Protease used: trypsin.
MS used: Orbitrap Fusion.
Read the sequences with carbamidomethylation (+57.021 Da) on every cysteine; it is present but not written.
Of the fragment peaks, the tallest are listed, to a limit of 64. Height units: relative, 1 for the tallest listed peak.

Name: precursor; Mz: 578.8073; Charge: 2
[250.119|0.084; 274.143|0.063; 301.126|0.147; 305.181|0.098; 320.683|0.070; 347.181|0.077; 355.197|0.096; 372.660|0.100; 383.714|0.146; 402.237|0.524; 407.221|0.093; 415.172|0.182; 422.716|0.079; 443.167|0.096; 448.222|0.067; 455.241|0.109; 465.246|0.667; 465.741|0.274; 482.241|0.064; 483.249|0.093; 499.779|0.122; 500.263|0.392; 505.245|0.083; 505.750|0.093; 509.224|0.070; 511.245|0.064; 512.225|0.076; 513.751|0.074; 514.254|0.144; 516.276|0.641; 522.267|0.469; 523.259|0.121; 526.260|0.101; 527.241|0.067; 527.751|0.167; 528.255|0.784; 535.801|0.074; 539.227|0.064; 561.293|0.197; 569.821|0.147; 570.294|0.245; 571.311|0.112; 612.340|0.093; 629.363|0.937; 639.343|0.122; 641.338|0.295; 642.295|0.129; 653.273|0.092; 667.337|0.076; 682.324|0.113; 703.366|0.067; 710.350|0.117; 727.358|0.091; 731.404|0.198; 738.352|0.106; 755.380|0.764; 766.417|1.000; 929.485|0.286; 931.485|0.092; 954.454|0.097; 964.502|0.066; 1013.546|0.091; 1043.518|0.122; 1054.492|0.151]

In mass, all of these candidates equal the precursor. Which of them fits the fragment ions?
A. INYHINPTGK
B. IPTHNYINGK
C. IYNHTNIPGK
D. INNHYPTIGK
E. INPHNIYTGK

Pick A, INYHINPTGK.

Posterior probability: 99%
Peak assignments: 305.181 y(3); 402.237 y(4); 516.276 y(5); 629.363 y(6); 766.417 y(7); 383.714 y(7)(2+); 929.485 y(8); 465.246 y(8)(2+); 1043.518 y(9); 522.267 y(9)(2+); 528.255 b(4); 641.338 b(5); 755.380 b(6); 505.750 b(9)(2+); 612.340 y(6)-NH3; 513.751 y(9)-NH3(2+); 738.352 b(6)-NH3; 500.263 a(4); 570.294 precursor-NH3(2+); 301.126 int YH; 415.172 int NYH